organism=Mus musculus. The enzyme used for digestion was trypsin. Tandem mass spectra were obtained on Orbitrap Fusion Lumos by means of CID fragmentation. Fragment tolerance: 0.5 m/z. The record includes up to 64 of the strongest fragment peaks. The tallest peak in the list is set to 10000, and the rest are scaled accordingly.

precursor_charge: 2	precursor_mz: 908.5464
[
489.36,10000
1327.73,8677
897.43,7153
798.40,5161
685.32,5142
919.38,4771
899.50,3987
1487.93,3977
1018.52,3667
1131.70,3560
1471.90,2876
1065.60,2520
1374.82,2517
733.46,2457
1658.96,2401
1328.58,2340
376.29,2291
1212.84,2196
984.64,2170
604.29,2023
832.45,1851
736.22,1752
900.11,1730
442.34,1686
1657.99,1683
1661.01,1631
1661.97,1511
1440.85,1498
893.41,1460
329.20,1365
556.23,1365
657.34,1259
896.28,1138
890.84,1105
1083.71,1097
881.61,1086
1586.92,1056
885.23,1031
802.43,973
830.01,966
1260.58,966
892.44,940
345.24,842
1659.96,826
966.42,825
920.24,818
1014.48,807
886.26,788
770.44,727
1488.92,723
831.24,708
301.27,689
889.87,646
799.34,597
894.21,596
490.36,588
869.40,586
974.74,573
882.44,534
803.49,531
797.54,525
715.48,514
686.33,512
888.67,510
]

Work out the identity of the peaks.
y1 +K(+229.16) 376.29
y2 +L 489.36
y3 +D 604.29
y4 +E 733.46
y5 +V 832.45
y6 +S 919.38
y7 +V 1018.52
y8 +L 1131.70
y9 +E 1260.58
y10 +N 1374.82
y11 +L 1487.93
b1 +(+229.16)-V 329.20
b2 +L 442.34
b3 +N 556.23
b4 +E 685.32
b5 +L 798.40
b6 +V 897.43
b7 +S 984.64
b8 +V 1083.71
b9 +E 1212.84
b10 +D 1327.73
b11 +L 1440.85
y4-H2O 715.48
b8-H2O 1065.60
a1 301.27
a4 657.34
a5 770.44
parent-H2O++ 899.50
y2 isotope 490.36
b4 isotope 686.33
b5 isotope 799.34
y6 isotope 920.24
b10 isotope 1328.58
y11 isotope 1488.92

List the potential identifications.
(+229.16)-VLNELVSVEDLK(+229.16) [0.99]

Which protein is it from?
Mitochondrial fission 1 protein (Fis1, Q9CQ92), residues 4 to 15.

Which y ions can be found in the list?
y1, y2, y3, y4, y5, y6, y7, y8, y9, y10 and y11.